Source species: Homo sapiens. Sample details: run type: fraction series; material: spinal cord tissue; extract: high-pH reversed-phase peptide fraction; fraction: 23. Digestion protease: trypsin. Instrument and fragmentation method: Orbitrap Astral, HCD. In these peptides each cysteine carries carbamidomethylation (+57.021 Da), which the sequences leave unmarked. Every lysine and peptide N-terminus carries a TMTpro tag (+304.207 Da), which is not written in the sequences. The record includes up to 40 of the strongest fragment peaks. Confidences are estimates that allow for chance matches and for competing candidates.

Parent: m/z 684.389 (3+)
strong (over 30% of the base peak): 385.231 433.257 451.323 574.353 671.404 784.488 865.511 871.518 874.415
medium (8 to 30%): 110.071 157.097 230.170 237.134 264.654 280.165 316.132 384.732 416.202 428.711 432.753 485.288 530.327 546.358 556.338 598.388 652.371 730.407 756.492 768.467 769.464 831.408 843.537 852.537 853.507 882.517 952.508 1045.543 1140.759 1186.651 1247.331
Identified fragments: 451.32 [y1 +K]; 768.47 [y4 +PGY]; 384.73 [y4^2]; 865.51 [y5 +P]; 433.26 [y5^2]; 574.35 [b3 +PTA]; 671.40 [b4 +P]; 784.49 [b5 +L]; 871.52 [b6 +S]; 1186.65 [b9 +PMS]; 730.41 [y11-H2O^2]; 556.34 [b3-H2O]; 853.51 [b6-H2O]; 546.36 [a3]; 756.49 [a5]; 316.13 [internal SPM]
Proposed sequence: PTAPLSPMSPPGYK [0.99]
Matched intensity: 56%; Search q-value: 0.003; Protein: Gap junction alpha-1 protein (GJA1, P17302); Taxon: Homo sapiens; Specificity: one end was not made by the enzyme; Residues whose order the peaks leave open: P1-A3, P7-S9, P11-Y13